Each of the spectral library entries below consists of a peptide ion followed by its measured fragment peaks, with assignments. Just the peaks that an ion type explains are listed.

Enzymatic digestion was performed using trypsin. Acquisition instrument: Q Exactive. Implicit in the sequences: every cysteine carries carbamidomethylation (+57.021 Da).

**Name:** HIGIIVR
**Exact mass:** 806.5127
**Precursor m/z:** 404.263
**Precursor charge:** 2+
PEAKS
557.377	100 (y5)
110.072	78 (imm H)
223.155	61 (a2)
86.097	53 (imm L/I)
175.119	46 (y1)
670.461	45 (y6)
72.082	20 (imm V)
251.150	20 (b2)
257.161	13 (y2-NH3)
284.197	12 (internal IGI)
171.113	6 (internal IG)
158.092	5 (y1-NH3)
274.187	4 (y2)
112.087	3 (imm R-NH3)
143.118	3 (internal IG-CO)
$$$$
Certainty: 95%

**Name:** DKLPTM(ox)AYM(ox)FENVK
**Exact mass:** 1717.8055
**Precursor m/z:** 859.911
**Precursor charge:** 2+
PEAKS
1298.602	100 (y11-CH4SO)
357.214	98 (b3)
226.119	94 (b2-H2O)
129.102	90 (y1-H2O)
339.202	77 (b3-H2O)
244.129	56 (b2)
1362.602	53 (y11)
719.373	37 (y6-CH4SO)
636.334	28 (y5)
360.224	18 (y3)
147.113	17 (y1)
946.434	17 (y7)
329.218	16 (a3)
1100.508	16 (y9-CH4SO)
340.186	15 (b3-NH3)
882.438	12 (y7-CH4SO)
246.182	9 (y2)
120.081	8 (imm F)
130.087	7 (y1-NH3)
136.075	5 (imm Y)
$$$$
Certainty: 99%

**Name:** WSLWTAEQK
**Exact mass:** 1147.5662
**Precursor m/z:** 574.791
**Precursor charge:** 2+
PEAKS
159.092	100 (imm W)
86.097	48 (imm L/I)
762.379	43 (y6)
962.495	30 (y8)
475.252	27 (y4)
875.464	26 (y7)
256.108	20 (b2-H2O)
386.204	20 (y3-H2O)
258.145	20 (y2-NH3)
275.171	16 (y2)
274.119	15 (b2)
369.195	13 (b3-H2O)
129.103	11 (y1-H2O)
102.055	11 (imm E)
84.045	10 (imm E-H2O)
147.113	10 (y1)
84.081	10 (imm K-NH3)
257.161	9 (y2-H2O)
246.124	8 (a2)
404.214	7 (y3)
130.087	7 (y1-NH3)
101.071	6 (imm Q)
745.361	6 (b6)
173.128	6 (internal SL-CO)
329.146	5 (internal AEQ)
258.109	4 (internal EQ)
302.135	4 (internal TAE)
430.195	3 (internal TAEQ)
272.176	3 (internal LW-CO)
300.171	3 (internal LW)
201.124	3 (internal SL)
201.087	3 (internal AE)
$$$$
Certainty: 99%

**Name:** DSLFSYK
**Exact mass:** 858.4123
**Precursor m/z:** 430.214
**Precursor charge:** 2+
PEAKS
86.097	100 (imm L/I)
120.081	62 (imm F)
544.277	48 (y4)
136.076	41 (imm Y)
175.072	31 (a2)
397.208	28 (y3)
310.176	25 (y2)
147.113	22 (y1)
129.102	19 (y1-H2O)
657.360	17 (y5)
235.108	15 (internal FS)
84.081	12 (imm K-NH3)
88.040	11 (a1)
203.066	9 (b2)
173.129	9 (internal SL-CO)
207.113	9 (internal FS-CO)
130.087	8 (y1-NH3)
526.265	7 (y4-H2O)
298.140	5 (b3-H2O)
233.165	5 (internal LF-CO)
185.056	5 (b2-H2O)
348.193	5 (internal SLF)
261.161	5 (internal LF)
60.045	4 (imm S)
330.182	4 (internal SLF-H2O)
201.124	4 (internal SL)
$$$$
Certainty: 99%

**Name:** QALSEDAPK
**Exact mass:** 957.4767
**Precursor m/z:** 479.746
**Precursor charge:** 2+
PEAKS
84.081	100 (imm K-NH3)
129.103	77 (y1-H2O)
86.097	55 (imm L/I)
147.113	28 (y1)
244.166	27 (y2)
646.304	24 (y6)
70.065	20 (imm P)
130.087	19 (y1-NH3)
626.276	15 (b6-H2O)
315.204	9 (y3)
101.108	7 (imm K)
84.045	6 (imm E-H2O)
226.156	6 (y2-H2O)
102.055	4 (imm E)
430.231	4 (y4)
697.312	3 (b7-H2O)
101.072	3 (a1)
559.271	3 (y5)
295.178	3 (b3-H2O)
172.109	3 (a2)
759.388	3 (y7)
$$$$
Certainty: 99%

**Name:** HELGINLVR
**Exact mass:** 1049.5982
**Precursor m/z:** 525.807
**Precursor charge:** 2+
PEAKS
784.503	100 (y7)
110.072	85 (imm H)
913.548	73 (y8)
671.420	38 (y6)
267.109	35 (b2)
239.114	25 (a2)
362.183	18 (b3-H2O)
175.119	14 (y1)
86.097	13 (imm L/I)
1050.605	12 (prec)
249.098	12 (b2-H2O)
895.540	9 (y8-H2O)
501.315	7 (y4)
398.241	4 (internal LGIN)
484.285	4 (y4-NH3)
614.402	3 (y5)
664.343	3 (b6)
285.156	3 (internal GIN)
370.246	3 (y3-NH3)
777.425	3 (b7)
767.481	2 (y7-NH3)
380.194	2 (b3)
274.188	2 (y2)
228.135	2 (internal IN)
654.394	2 (y6-NH3)
327.203	2 (internal NLV)
257.161	2 (y2-NH3)
102.055	2 (imm E)
300.155	2 (internal ELG)
516.807	1 (prec-H2O++)
$$$$
Certainty: 99%